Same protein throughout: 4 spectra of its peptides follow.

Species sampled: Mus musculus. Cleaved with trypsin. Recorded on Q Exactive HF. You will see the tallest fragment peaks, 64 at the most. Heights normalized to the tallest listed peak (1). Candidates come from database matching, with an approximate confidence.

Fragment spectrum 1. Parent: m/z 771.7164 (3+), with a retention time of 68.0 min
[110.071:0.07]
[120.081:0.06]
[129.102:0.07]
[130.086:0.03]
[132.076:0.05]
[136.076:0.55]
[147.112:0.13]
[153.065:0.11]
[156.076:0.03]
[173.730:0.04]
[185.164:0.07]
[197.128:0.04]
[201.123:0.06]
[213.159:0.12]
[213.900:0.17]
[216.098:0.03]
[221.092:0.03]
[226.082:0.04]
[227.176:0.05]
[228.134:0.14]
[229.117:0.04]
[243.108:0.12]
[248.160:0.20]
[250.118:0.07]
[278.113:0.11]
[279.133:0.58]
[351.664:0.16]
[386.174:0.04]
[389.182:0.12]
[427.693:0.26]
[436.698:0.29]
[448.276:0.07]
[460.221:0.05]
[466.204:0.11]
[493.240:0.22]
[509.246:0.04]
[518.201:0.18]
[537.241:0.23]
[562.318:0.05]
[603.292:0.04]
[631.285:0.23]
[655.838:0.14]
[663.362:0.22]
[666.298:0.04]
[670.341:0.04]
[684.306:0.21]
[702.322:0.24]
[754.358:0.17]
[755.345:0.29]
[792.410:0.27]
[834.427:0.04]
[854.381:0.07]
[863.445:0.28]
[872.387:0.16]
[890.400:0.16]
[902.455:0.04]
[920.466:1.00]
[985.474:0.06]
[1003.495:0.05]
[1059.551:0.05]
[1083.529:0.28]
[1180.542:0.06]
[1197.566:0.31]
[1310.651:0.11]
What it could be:
* NQM[Oxidation]QIASTLLNYGAETNTVTK	99%
Interpreted peaks: 920.466 [y9], 136.076 [immonium Y], 1197.566 [y11], 1083.529 [y10], 863.445 [y8], 792.410 [y7], 702.322 [b6], 631.285 [b5], 663.362 [y6], 684.306 [b6-H2O], 248.160 [y2], 518.201 [b4], 890.400 [b8], 872.387 [b8-H2O], 228.134 [internal LN], 655.838 [y12^2+], 147.112 [y1], 243.108 [b2], 389.182 [internal M[Oxidation]QI], 1310.651 [y12], 278.113 [internal NY], 129.102 [y1-H2O], 250.118 [internal NY-CO], 448.276 [y4], 985.474 [b9-H2O], 201.123 [internal TV], 1180.542 [y11-NH3], 562.318 [y5], 460.221 [internal M[Oxidation]QIA], 1003.495 [b9], 227.176 [internal LL], 226.082 [b2-NH3], 902.455 [y9-H2O], 603.292 [a5], 221.092 [internal YG], 130.086 [y1-NH3], 216.098 [internal TN]

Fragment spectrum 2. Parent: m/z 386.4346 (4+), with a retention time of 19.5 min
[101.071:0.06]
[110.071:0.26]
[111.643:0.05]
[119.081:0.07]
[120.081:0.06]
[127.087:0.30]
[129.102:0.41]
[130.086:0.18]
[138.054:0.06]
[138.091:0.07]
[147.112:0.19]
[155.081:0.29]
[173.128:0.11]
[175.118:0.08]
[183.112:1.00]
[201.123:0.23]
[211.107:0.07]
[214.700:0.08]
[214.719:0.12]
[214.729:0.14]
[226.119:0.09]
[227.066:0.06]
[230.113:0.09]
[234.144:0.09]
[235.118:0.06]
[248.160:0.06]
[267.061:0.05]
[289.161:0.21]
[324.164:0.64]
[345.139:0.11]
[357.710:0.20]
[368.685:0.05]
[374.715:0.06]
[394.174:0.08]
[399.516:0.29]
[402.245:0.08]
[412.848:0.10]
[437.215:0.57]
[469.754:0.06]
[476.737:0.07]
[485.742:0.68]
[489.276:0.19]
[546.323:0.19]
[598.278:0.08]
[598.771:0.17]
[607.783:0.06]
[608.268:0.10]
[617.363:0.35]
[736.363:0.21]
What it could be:
* EVTQDPHKDVC[Carbamidomethyl]SK	99%
Interpreted peaks: 485.742 [y8^2+], 324.164 [y8^3+], 437.215 [y7^2+], 129.102 [y1-H2O], 110.071 [immonium H], 201.123 [a2], 736.363 [y6], 147.112 [y1], 130.086 [y1-NH3], 598.771 [y10-NH3^2+], 345.139 [internal TQD], 608.268 [y5], 230.113 [internal TQ], 234.144 [y2], 394.174 [y3], 598.278 [y10-H2O^2+], 476.737 [y8-H2O^2+], 211.107 [b2-H2O], 101.071 [immonium Q], 235.118 [internal PH], 368.685 [y6^2+]

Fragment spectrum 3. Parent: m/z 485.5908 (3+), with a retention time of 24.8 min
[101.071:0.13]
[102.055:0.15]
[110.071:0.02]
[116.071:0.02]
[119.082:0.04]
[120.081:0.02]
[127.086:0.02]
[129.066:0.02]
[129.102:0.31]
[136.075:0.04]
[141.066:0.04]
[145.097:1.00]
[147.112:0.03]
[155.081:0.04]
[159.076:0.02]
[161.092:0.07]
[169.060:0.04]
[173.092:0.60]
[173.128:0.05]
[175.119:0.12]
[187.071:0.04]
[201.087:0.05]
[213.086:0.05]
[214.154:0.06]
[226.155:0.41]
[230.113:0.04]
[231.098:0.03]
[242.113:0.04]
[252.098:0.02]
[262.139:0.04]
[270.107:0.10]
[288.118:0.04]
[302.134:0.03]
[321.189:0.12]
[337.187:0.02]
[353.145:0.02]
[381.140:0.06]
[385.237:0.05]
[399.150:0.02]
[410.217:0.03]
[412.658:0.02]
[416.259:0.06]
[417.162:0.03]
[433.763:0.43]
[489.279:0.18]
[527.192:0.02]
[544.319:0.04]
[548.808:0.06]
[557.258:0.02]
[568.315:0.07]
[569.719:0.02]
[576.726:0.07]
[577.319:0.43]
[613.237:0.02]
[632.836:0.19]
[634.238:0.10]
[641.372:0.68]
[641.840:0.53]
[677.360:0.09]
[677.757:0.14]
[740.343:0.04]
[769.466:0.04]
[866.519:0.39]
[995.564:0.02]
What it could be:
* TAEGTEPKPQGAIR	99%
Interpreted peaks: 145.097 [a2], 641.372 [y6], 173.092 [b2], 641.840 [y12^2+], 433.763 [y8^2+], 577.319 [y11^2+], 226.155 [internal PK], 866.519 [y8], 632.836 [y12-H2O^2+], 489.279 [y9-H2O^2+], 102.055 [immonium E], 101.071 [immonium Q], 175.119 [y1], 321.189 [y6^2+], 270.107 [internal EGT-H2O], 677.360 [y13^2+], 568.315 [y11-H2O^2+], 548.808 [y10^2+], 416.259 [y4], 201.087 [internal AE], 213.086 [internal TE-H2O], 385.237 [y7^2+], 288.118 [internal EGT], 169.060 [internal EG-H2O], 187.071 [internal EG], 544.319 [y5], 155.081 [b2-H2O], 769.466 [y7], 141.066 [internal GT-H2O], 231.098 [internal TE], 302.134 [b3], 417.162 [internal EGTE], 129.066 [internal GA], 159.076 [internal GT], 995.564 [y9]

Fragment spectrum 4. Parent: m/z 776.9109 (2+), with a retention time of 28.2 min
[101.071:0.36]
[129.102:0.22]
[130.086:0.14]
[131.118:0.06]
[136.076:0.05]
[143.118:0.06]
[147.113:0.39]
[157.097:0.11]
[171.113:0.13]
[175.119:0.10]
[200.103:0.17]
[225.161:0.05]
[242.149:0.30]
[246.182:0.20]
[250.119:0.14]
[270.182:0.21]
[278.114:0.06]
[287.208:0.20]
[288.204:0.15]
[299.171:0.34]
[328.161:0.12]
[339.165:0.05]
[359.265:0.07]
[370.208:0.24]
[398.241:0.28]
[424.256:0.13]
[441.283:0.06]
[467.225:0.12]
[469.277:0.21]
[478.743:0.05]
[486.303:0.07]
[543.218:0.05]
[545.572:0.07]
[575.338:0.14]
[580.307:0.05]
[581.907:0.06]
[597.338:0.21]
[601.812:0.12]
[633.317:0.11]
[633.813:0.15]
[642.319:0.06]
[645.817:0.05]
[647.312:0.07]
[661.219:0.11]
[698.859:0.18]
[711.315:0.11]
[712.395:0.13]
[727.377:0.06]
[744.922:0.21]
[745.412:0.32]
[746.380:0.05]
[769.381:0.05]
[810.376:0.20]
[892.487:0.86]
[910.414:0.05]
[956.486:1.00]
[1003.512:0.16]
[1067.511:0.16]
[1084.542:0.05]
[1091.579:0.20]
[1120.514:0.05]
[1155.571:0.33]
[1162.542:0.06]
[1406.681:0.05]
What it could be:
* VGLQAQPM[Oxidation]HSELVK	99%
Interpreted peaks: 956.486 [y8], 892.487 [y8-CH4SO], 147.113 [y1], 101.071 [immonium Q], 299.171 [internal GLQ], 1155.571 [y10], 242.149 [internal LQ], 398.241 [b4], 370.208 [internal GLQA], 129.102 [a2], 270.182 [b3], 597.338 [b6], 469.277 [b5], 1091.579 [y10-CH4SO], 246.182 [y2], 698.859 [y12^2+], 200.103 [internal QA], 1067.511 [y9-NH3], 633.813 [y11-NH3^2+], 130.086 [y1-NH3], 575.338 [y5], 712.395 [y6], 171.113 [internal GL], 328.161 [internal QAQ], 467.225 [internal HSEL], 633.317 [y11-H2O^2+], 157.097 [b2], 711.315 [internal PM[Oxidation]HSEL], 359.265 [y3], 441.283 [a5], 642.319 [y11^2+], 727.377 [y13^2+], 143.118 [internal GL-CO], 1084.542 [y9], 478.743 [y8^2+], 580.307 [b6-NH3], 645.817 [b12-NH3^2+]

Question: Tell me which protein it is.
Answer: Ankyrin-2 (Ank2, Q8C8R3).